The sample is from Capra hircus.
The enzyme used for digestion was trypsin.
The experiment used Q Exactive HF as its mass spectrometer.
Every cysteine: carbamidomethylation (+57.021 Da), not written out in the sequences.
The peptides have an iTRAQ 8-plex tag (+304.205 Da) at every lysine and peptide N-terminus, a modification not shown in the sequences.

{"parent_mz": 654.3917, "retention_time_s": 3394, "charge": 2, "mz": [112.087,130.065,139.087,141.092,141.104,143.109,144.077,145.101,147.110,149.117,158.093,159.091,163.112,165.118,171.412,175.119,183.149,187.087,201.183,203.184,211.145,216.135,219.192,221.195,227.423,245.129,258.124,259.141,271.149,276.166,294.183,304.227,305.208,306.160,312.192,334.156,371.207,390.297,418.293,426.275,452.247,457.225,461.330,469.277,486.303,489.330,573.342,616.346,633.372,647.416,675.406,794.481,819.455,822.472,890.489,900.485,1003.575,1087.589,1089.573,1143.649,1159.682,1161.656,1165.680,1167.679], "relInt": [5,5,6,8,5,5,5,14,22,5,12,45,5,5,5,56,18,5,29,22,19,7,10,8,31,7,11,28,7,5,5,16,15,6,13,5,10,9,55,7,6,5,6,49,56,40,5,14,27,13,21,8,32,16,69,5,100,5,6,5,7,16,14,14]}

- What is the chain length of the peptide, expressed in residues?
  The peptide is 8 residues long.

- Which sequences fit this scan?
  LAWFPLTR (prob. 99%)

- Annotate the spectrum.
  112.087 is imm R-NH3; 158.093 is y1-NH3; 159.091 is imm W; 175.119 is y1; 183.149 is PL-CO internal; 211.145 is PL internal; 245.129 is FP internal; 258.124 is AW internal; 259.141 is y2-NH3; 276.166 is y2; 294.183 is PLT-H2O internal; 306.160 is WF-CO internal; 312.192 is PLT internal; 334.156 is WF internal; 390.297 is a1; 418.293 is b1; 461.330 is a2; 469.277 is y4-NH3; 486.303 is y4; 489.330 is b2; 616.346 is y5-NH3; 633.372 is y5; 647.416 is a3; 675.406 is b3; 794.481 is a4; 819.455 is y6; 822.472 is b4; 890.489 is y7

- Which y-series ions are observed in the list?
  y1, y2, y4, y5, y6 and y7.

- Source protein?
  Dysferlin (A0A8C2S3A3), residues 1275 to 1282 (shared; other genes: 4).

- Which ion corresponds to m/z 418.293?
  The annotation at m/z 418.293 is b1, which stands for the first residue (L), charge 1+.

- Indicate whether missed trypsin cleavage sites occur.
  There are none.